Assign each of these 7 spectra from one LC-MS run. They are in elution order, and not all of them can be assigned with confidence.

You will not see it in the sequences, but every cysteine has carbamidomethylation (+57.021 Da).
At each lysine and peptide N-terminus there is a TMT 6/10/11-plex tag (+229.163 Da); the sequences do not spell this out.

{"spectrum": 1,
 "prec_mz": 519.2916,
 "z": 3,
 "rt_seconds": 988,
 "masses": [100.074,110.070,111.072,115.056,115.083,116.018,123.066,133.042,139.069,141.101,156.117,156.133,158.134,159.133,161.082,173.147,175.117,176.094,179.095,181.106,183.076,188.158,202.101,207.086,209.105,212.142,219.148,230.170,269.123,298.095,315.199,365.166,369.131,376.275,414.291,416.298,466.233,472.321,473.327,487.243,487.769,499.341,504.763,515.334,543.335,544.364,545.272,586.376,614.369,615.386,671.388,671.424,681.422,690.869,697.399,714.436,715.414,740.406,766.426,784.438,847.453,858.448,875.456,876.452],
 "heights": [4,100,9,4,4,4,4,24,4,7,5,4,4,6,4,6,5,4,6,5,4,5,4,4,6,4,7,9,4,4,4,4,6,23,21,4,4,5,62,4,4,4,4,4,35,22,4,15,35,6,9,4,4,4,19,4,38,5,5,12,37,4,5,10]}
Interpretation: AIEATCHAPK (confident)
Precursor error: -4.1 ppm | Cleavages seen: 8 of 9 | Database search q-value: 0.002
Fragment ions: 110.07: imm(H), 111.07: imm(H) isotope, 133.04: imm(C(cam)), 230.17: whole tag, 298.10: int(CH), 369.13: int(CHA), 376.28: y1, 414.29: b2, 473.33: y2, 515.33: a3, 543.34: b3, 544.36: y3, 586.38: a4, 614.37: b4, 681.42: y4, 715.41: b5, 847.45: a6, 875.46: b6

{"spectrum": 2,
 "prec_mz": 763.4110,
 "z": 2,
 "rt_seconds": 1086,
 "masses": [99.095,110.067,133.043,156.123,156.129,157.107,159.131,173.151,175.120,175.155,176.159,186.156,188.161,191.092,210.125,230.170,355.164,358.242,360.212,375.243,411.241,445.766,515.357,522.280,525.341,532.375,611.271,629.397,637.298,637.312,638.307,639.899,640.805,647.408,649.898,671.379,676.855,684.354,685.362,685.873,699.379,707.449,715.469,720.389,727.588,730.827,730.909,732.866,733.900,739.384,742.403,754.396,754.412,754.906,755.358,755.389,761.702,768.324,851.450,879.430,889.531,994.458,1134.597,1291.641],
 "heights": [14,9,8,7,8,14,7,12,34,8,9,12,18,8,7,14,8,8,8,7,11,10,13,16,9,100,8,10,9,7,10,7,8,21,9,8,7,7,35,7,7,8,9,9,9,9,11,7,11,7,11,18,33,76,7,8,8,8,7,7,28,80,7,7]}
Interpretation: YEDEIN[Deamidated]KR (fairly confident)
Precursor error: -7.5 ppm | Cleavages seen: 5 of 7 | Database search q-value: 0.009
Fragment ions: 157.11: y1-H2O, 175.12: y1, 230.17: whole tag, 515.36: y2-NH3, 522.28: b2, 532.38: y2, 629.40: y3-H2O, 637.30: b3, 647.41: y3, 754.41: precursor-H2O^2+, 754.91: precursor-NH3^2+, 879.43: b5, 889.53: y5, 994.46: b6

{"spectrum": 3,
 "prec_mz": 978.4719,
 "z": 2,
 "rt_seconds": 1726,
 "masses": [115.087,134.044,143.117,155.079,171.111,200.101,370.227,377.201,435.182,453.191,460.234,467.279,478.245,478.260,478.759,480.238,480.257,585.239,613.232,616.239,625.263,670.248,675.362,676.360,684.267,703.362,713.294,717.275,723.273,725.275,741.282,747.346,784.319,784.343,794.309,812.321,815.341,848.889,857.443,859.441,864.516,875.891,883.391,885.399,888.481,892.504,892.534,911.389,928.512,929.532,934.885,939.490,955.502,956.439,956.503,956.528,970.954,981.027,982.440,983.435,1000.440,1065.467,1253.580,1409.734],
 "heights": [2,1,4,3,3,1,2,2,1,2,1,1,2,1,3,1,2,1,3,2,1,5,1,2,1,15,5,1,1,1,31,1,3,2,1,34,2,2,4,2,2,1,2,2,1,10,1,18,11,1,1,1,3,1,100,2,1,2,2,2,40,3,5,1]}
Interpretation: M[Oxidation]TPQPGVPPEECGAAVA (fairly confident)
Precursor error: -2.0 ppm | Cleavages seen: 4 of 16 | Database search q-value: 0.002
Fragment ions: 171.11: y2-H2O, 200.10: int(GAA), 377.20: b1, 670.25: int(PPEECG), 703.36: b4, 857.44: b6, 892.50: b7-CH4SO, 928.51: a7, 939.49: b7-NH3, 956.50: b7, 982.44: y10-H2O, 1000.44: y10, 1253.58: y13

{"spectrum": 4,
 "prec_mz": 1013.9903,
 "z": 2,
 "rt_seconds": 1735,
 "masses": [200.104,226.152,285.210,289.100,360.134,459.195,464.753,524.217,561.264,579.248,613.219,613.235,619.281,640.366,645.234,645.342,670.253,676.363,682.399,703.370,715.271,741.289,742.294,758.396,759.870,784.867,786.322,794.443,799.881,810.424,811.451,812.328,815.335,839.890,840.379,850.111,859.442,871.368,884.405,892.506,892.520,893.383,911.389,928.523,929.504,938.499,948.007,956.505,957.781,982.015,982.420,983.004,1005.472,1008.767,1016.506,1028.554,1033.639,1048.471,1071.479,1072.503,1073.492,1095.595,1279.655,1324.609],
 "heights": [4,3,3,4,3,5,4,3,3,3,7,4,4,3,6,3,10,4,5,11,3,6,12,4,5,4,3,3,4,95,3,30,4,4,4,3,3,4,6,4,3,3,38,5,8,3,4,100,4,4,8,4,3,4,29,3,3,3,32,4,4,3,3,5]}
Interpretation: M[Oxidation]TPQPGVPPEECGAAVAA (tentative)
Fragment ions: 200.10: int(GAA), 360.13: int(CGAA), 619.28: y7, 670.25: int(PPEECG), 703.37: b4, 892.51: b7-CH4SO, 938.50: b7-H2O, 956.51: b7, 1005.47: precursor-NH3^2+, 1071.48: y11, 1279.66: b10, 1324.61: y14

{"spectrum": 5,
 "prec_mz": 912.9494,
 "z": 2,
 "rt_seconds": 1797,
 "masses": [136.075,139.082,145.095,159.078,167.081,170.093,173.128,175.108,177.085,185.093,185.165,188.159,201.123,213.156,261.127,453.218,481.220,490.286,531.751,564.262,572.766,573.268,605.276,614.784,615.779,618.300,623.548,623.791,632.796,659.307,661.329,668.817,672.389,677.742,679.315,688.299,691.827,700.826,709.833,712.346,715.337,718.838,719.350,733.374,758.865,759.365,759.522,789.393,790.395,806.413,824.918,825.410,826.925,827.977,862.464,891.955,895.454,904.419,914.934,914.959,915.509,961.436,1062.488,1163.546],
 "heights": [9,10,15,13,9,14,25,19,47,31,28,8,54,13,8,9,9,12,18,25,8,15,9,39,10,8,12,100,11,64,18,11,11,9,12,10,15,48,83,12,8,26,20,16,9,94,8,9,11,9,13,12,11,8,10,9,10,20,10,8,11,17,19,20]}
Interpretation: TNDTAGDGTTTATVLSA (fairly confident)
Precursor error: -6.0 ppm | Cleavages seen: 8 of 16 | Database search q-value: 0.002
Fragment ions: 159.08: y2-H2O, 177.09: y2, 490.29: y5, 661.33: b4, 715.34: b5-NH3, 789.39: b6, 904.42: b7, 961.44: b8, 1062.49: b9, 1163.55: b10

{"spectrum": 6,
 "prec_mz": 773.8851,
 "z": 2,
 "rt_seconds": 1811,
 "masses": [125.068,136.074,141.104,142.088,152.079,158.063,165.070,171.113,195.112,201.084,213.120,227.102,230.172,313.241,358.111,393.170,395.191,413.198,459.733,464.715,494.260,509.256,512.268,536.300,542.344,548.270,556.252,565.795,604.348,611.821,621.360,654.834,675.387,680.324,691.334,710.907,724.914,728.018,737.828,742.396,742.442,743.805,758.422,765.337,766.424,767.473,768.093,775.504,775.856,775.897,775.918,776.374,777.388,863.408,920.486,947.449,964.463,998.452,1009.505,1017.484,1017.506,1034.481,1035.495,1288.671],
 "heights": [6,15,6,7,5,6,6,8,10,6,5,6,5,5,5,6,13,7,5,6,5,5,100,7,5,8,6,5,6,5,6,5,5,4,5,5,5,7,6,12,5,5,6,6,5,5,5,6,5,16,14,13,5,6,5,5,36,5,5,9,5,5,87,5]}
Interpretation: ASCIDSTAPPEAV (leaning)
Fragment ions: 171.11: y2-H2O, 195.11: int(PP), 201.08: int(EA), 227.10: int(PE), 395.19: int(APPE), 494.26: y5-H2O, 512.27: y5, 548.27: b3, 776.37: b5, 863.41: b6, 964.46: b7, 1017.48: b8-H2O, 1035.50: b8

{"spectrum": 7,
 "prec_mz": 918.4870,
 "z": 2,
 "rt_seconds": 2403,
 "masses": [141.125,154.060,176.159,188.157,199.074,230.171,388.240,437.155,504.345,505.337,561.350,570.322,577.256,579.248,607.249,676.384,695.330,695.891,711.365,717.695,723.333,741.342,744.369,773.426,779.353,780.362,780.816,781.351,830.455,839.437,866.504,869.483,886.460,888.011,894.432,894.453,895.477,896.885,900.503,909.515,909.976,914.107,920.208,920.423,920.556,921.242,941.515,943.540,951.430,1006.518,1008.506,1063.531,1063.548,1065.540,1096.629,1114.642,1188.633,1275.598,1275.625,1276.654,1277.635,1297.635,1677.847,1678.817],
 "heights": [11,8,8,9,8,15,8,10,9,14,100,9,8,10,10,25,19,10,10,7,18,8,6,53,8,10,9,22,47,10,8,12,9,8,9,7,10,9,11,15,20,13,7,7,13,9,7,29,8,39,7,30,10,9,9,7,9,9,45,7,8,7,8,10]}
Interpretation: GECFGLLGPN[Deamidated]GAGK (confident)
Precursor error: -3.2 ppm | Cleavages seen: 7 of 13 | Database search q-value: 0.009
Fragment ions: 230.17: whole tag, 388.24: a2, 561.35: y4, 676.38: y5, 723.33: b4, 773.43: y6, 780.36: b5, 830.46: y7, 909.98: precursor-NH3^2+, 943.54: y8, 1006.52: b7, 1063.55: b8, 1096.63: y10-NH3, 1275.63: b10

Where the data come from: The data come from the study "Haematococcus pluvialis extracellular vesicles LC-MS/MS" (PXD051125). Sample conditions: organism: Haematococcus pluvialis; material: extracellular vesicles from culture medium; treatment: high light (350 µmol/m2/s) and sodium acetate (45 mM) stress; extract: exosome protein extraction kit, tryptic peptides; method: TMT labelling, HPLC fractionation, LC-MS/MS. Protein digestion was performed with trypsin.